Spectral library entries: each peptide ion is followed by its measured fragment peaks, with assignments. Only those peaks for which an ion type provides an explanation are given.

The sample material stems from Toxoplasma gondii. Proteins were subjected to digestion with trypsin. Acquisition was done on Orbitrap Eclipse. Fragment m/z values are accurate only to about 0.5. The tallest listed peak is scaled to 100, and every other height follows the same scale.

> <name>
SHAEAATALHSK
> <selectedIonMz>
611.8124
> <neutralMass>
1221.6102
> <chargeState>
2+
moz = 110.09 | rel = 21 | annotation = imm. H
moz = 129.05 | rel = 6 | annotation = y1-H2O
moz = 197.06 | rel = 11 | annotation = a2
moz = 208.08 | rel = 12 | annotation = b2-NH3
moz = 225.12 | rel = 100 | annotation = b2
moz = 234.14 | rel = 9 | annotation = y2
moz = 296.15 | rel = 24 | annotation = b3
moz = 353.23 | rel = 6 | annotation = y3-H2O
moz = 371.19 | rel = 18 | annotation = y3
moz = 425.21 | rel = 14 | annotation = b4
moz = 484.34 | rel = 8 | annotation = y4
moz = 495.48 | rel = 12 | annotation = b10^2
moz = 496.27 | rel = 13 | annotation = b5
moz = 539.05 | rel = 9 | annotation = b11^2
moz = 567.35 | rel = 7 | annotation = b6
moz = 568.49 | rel = 24 | annotation = y11^2
moz = 602.58 | rel = 35 | annotation = parent-H2O^2
moz = 656.47 | rel = 9 | annotation = y6
moz = 721.43 | rel = 7 | annotation = b8-H2O
moz = 727.48 | rel = 13 | annotation = y7
moz = 739.45 | rel = 10 | annotation = b8
moz = 798.49 | rel = 19 | annotation = y8
moz = 799.50 | rel = 8 | annotation = y8 13C
moz = 852.50 | rel = 14 | annotation = b9
moz = 927.55 | rel = 28 | annotation = y9
moz = 928.58 | rel = 11 | annotation = y9 13C
moz = 980.58 | rel = 8 | annotation = y10-H2O
moz = 998.60 | rel = 56 | annotation = y10
moz = 999.66 | rel = 34 | annotation = y10 13C
Reliability: 99%

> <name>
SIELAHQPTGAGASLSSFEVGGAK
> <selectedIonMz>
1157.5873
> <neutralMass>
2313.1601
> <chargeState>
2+
moz = 110.03 | rel = 16 | annotation = imm. H
moz = 275.27 | rel = 7 | annotation = y3
moz = 330.19 | rel = 19 | annotation = b3
moz = 332.28 | rel = 30 | annotation = y4
moz = 431.35 | rel = 23 | annotation = y5
moz = 443.27 | rel = 12 | annotation = b4
moz = 514.34 | rel = 15 | annotation = b5
moz = 560.32 | rel = 9 | annotation = y6
moz = 623.41 | rel = 22 | annotation = a6
moz = 651.44 | rel = 51 | annotation = b6
moz = 652.36 | rel = 12 | annotation = b6 13C
moz = 751.50 | rel = 10 | annotation = a7
moz = 761.49 | rel = 9 | annotation = b7-H2O
moz = 762.45 | rel = 9 | annotation = b7-NH3
moz = 779.53 | rel = 82 | annotation = b7
moz = 780.57 | rel = 24 | annotation = b7 13C
moz = 794.49 | rel = 13 | annotation = y8
moz = 881.56 | rel = 20 | annotation = y9
moz = 901.28 | rel = 26 | annotation = y19^2
moz = 936.78 | rel = 11 | annotation = y20^2
moz = 1081.64 | rel = 10 | annotation = y11
moz = 1105.66 | rel = 12 | annotation = b11
moz = 1209.76 | rel = 13 | annotation = y13
moz = 1210.73 | rel = 7 | annotation = y13 13C
moz = 1337.82 | rel = 15 | annotation = y15
moz = 1338.77 | rel = 8 | annotation = y15 13C
moz = 1517.86 | rel = 8 | annotation = y17-H2O
moz = 1535.96 | rel = 100 | annotation = y17
moz = 1536.98 | rel = 56 | annotation = y17 13C
moz = 1801.07 | rel = 7 | annotation = y19
Reliability: 99%

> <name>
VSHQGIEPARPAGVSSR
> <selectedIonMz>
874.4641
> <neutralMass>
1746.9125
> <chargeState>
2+
moz = 110.15 | rel = 7 | annotation = imm. H
moz = 175.13 | rel = 11 | annotation = y1
moz = 306.27 | rel = 4 | annotation = b3-H2O
moz = 324.24 | rel = 8 | annotation = b3
moz = 452.32 | rel = 8 | annotation = b4
moz = 499.43 | rel = 9 | annotation = y10^2
moz = 509.29 | rel = 6 | annotation = b5
moz = 594.38 | rel = 4 | annotation = a6
moz = 622.45 | rel = 10 | annotation = b6
moz = 649.09 | rel = 4 | annotation = y13^2
moz = 673.55 | rel = 17 | annotation = y7
moz = 751.46 | rel = 24 | annotation = b7
moz = 752.50 | rel = 9 | annotation = b7 13C
moz = 781.77 | rel = 11 | annotation = y15^2
moz = 825.30 | rel = 4 | annotation = y16^2
moz = 830.54 | rel = 4 | annotation = b8-H2O
moz = 865.87 | rel = 100 | annotation = parent-H2O^2
moz = 980.67 | rel = 14 | annotation = y10-NH3
moz = 981.65 | rel = 8 | annotation = y10-NH3 13C
moz = 997.70 | rel = 18 | annotation = y10
moz = 998.74 | rel = 6 | annotation = y10 13C
moz = 1075.70 | rel = 6 | annotation = b10
moz = 1109.67 | rel = 10 | annotation = y11-NH3
moz = 1279.83 | rel = 11 | annotation = y13-NH3
moz = 1280.78 | rel = 6 | annotation = y13-NH3 13C
moz = 1407.94 | rel = 6 | annotation = y14-NH3
Reliability: 99%

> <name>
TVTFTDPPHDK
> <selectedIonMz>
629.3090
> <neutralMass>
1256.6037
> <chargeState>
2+
moz = 129.12 | rel = 27 | annotation = y1-H2O
moz = 173.06 | rel = 65 | annotation = a2
moz = 201.19 | rel = 40 | annotation = b2
moz = 449.27 | rel = 19 | annotation = b4
moz = 593.33 | rel = 100 | annotation = y5
moz = 594.34 | rel = 36 | annotation = y5 13C
moz = 620.32 | rel = 43 | annotation = parent-H2O^2
moz = 708.39 | rel = 62 | annotation = y6
moz = 709.34 | rel = 20 | annotation = y6 13C
moz = 809.43 | rel = 15 | annotation = y7
moz = 859.61 | rel = 15 | annotation = b8
moz = 956.54 | rel = 16 | annotation = y8
Reliability: 99%

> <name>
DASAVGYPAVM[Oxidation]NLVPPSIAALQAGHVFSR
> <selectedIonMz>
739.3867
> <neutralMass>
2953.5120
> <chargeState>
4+
moz = 159.06 | rel = 4 | annotation = a2
moz = 169.19 | rel = 3 | annotation = b2-H2O
moz = 187.07 | rel = 4 | annotation = b2
moz = 256.15 | rel = 7 | annotation = b3-H2O
moz = 274.14 | rel = 3 | annotation = b3
moz = 327.20 | rel = 10 | annotation = b4-H2O
moz = 345.12 | rel = 7 | annotation = b4
moz = 444.27 | rel = 5 | annotation = b5
moz = 466.34 | rel = 3 | annotation = b10^2
moz = 485.37 | rel = 3 | annotation = y14^3
moz = 508.45 | rel = 3 | annotation = y4
moz = 517.93 | rel = 20 | annotation = y15^3
moz = 646.36 | rel = 3 | annotation = b7-H2O
moz = 664.43 | rel = 3 | annotation = b7
moz = 702.43 | rel = 4 | annotation = y6
moz = 727.68 | rel = 9 | annotation = y14^2
moz = 764.90 | rel = 13 | annotation = y22^3
moz = 773.51 | rel = 4 | annotation = y7
moz = 776.23 | rel = 100 | annotation = y15^2
moz = 825.80 | rel = 11 | annotation = y16^2
moz = 901.55 | rel = 5 | annotation = y8
moz = 902.62 | rel = 3 | annotation = y8 13C
moz = 1014.59 | rel = 4 | annotation = y9
moz = 1085.70 | rel = 4 | annotation = y10
moz = 1086.67 | rel = 3 | annotation = y10 13C
moz = 1156.77 | rel = 4 | annotation = y11
moz = 1453.91 | rel = 3 | annotation = y14
moz = 1550.92 | rel = 3 | annotation = y15
moz = 1551.98 | rel = 4 | annotation = y15 13C
Reliability: 99%